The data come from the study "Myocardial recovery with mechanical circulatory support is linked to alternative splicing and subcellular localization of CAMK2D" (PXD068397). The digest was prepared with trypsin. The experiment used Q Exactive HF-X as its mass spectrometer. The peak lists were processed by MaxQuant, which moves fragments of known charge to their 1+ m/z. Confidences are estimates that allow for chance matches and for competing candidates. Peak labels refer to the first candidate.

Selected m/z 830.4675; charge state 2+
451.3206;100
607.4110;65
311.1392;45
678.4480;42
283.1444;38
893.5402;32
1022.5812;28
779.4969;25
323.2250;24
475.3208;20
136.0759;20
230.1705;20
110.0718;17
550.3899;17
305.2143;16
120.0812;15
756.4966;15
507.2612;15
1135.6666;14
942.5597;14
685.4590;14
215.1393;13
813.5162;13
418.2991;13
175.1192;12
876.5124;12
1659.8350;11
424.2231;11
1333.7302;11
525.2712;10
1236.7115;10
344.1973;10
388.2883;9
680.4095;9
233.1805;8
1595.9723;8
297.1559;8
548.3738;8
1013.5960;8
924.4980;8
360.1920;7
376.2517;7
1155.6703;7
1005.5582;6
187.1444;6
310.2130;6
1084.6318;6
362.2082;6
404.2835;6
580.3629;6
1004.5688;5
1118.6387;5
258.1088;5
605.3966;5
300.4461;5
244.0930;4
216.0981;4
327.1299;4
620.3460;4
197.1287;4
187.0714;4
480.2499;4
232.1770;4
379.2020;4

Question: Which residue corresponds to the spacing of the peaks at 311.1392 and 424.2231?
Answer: The observed gap, 113.0839, agrees with the residue mass of leucine or isoleucine (L/I), 113.0841.

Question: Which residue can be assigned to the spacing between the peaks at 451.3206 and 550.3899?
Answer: The residue mass of valine (V) is 99.0684, which matches the gap of 99.0693.

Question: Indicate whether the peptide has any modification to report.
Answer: Yes, the peptide carries a TMTpro tag on K12.

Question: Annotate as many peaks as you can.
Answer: {"F immonium": 120.0812, "Y immonium": 136.0759, "int(LT-CO)": 187.1444, "int(LT-H2O)": 197.1287, "int(LT)": 215.1393, "int(NT)": 216.0981, "int(EN)": 244.0930, "a2": 283.1444, "cleaved tag": 305.2143, "b2": 311.1392, "int(FLT-H2O)": 344.1973, "int(FLT)": 362.2082, "b3": 424.2231, "y1": 451.3206, "b4-H2O": 507.2612, "b4": 525.2712, "y2": 550.3899, "y3": 607.4110, "b5-H2O": 620.3460, "y4": 678.4480, "y5": 779.4969, "y6-NH3": 876.5124, "y6": 893.5402, "y7-H2O": 1004.5688, "y7-NH3": 1005.5582, "y7": 1022.5812, "y8-NH3": 1118.6387, "y8": 1135.6666, "y9": 1236.7115}

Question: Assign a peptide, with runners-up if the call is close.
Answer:
1) YFLTLENTAGVK[TMTpro] | 99%

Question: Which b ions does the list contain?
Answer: b2, b3 and b4.